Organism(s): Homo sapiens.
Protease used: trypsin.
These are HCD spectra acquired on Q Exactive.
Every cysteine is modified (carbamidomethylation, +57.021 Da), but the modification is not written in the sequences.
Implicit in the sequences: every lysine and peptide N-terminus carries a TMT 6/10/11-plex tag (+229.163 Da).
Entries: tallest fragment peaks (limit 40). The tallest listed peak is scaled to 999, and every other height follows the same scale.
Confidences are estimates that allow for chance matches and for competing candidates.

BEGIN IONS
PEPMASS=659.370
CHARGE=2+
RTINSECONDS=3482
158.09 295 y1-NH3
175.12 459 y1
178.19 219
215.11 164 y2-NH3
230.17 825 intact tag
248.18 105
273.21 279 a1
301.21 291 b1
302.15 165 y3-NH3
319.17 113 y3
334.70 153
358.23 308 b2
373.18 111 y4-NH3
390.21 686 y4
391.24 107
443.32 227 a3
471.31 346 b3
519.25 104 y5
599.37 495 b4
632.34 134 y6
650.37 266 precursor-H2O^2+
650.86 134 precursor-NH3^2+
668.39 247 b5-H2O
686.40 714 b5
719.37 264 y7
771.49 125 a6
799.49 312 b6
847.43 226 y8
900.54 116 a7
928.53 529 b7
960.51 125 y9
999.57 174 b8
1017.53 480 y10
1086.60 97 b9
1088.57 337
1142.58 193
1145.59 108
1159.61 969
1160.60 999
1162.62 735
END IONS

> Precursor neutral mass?
1316.725 Da, the result of (m/z minus 1.00728) times 2.

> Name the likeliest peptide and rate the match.
AGLQSLEASGR
Probability correct: 0.99
Close rivals: -

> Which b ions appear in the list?
b1, b2, b3, b4, b5, b6, b7, b8 and b9.